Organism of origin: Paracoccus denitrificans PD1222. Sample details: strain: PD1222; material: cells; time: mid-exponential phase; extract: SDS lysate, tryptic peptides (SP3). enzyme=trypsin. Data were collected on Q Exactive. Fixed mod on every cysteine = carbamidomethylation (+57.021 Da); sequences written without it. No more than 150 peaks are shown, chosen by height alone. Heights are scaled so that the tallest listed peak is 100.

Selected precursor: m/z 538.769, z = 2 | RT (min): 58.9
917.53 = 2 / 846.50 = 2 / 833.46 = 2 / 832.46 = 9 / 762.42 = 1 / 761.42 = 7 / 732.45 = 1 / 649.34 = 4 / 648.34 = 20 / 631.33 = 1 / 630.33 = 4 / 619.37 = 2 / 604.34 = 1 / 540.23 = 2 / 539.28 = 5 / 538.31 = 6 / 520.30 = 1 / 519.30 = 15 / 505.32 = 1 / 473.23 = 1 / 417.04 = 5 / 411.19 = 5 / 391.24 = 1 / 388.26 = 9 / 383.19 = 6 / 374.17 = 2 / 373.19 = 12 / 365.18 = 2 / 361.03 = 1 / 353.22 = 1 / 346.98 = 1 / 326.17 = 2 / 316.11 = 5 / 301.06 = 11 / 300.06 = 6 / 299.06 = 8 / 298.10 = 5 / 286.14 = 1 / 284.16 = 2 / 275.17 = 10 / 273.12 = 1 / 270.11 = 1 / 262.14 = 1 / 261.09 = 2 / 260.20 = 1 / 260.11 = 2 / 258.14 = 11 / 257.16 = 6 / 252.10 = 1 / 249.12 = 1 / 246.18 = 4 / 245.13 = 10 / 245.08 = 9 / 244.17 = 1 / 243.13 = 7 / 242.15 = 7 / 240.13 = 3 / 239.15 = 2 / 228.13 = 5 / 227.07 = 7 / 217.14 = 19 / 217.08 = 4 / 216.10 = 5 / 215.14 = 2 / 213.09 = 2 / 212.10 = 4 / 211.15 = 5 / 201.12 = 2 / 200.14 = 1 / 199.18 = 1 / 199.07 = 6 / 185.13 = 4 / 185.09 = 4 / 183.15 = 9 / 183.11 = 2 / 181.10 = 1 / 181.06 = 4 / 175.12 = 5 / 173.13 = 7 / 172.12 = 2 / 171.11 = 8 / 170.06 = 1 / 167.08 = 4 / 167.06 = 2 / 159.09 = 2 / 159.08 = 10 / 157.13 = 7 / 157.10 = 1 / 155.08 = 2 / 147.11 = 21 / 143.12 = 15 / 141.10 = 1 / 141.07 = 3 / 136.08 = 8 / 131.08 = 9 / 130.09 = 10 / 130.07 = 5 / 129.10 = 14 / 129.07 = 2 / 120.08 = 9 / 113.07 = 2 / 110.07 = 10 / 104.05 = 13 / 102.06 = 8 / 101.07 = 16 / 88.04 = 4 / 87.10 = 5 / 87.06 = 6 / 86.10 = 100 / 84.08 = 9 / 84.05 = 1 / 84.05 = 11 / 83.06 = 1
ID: EDALEMLQK
Reliability: almost certain
Other candidates: n/a
Bond coverage: 7 of 8
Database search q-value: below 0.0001
Source protein: fructose-bisphosphate aldolase (Pden_1920, A1B3C0)
Position in protein: 292-300
Species: Paracoccus denitrificans
Measured neutral mass: 1075.523 Da
Residues whose order the peaks leave open: E1-D2
Fragment matches: 147.11 is y1, 275.17 is y2, 388.26 is y3, 519.30 is y4, 648.34 is y5, 761.42 is y6, 832.46 is y7, 245.08 is b2, 316.11 is b3, 129.10 is y1-H2O, 130.09 is y1-NH3, 257.16 is y2-H2O, 258.14 is y2-NH3, 630.33 is y5-H2O, 227.07 is b2-H2O, 298.10 is b3-H2O, 411.19 is b4-H2O, 102.06 is a1, 217.08 is a2, 157.13 is internal-AL-CO, 185.13 is internal-AL, 215.14 is internal-LE-CO, 217.14 is internal-ML-CO, 242.15 is internal-LQ, 243.13 is internal-LE, 245.13 is internal-ML, 261.09 is internal-EM, 373.19 is internal-MLQ, 374.17 is internal-LEM, 84.05 is immonium E-H2O, 84.08 is immonium K-NH3, 86.10 is immonium L/I, 88.04 is immonium D, 101.07 is immonium Q, 104.05 is immonium M, 87.10 is immonium L/I M+1, 520.30 is y4 M+1, 649.34 is y5 M+1, 762.42 is y6 M+1, 833.46 is y7 M+1